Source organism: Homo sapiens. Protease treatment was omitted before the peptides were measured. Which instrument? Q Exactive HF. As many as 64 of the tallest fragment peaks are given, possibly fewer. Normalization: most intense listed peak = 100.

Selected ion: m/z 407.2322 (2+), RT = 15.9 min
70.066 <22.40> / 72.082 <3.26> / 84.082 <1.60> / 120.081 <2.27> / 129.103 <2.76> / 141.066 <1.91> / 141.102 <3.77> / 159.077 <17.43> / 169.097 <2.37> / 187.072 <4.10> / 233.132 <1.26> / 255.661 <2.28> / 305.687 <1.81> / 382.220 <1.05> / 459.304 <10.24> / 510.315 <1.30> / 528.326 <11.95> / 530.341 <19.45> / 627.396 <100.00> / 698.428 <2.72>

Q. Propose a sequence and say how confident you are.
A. DAPAGRKV, 0.99

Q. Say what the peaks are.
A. 70.066 imm(P), 72.082 imm(V), 84.082 imm(K-17), 141.102 int AP-28, 159.077 a2, 169.097 int AP, 187.072 b2, 305.687 y6-17(2+), 382.220 int PAGR, 459.304 y4, 510.315 int PAGRK, 530.341 y5, 627.396 y6, 698.428 y7

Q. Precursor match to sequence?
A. The mass error is -0.7 ppm, as the calculated m/z is 407.2325.

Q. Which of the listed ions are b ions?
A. b2.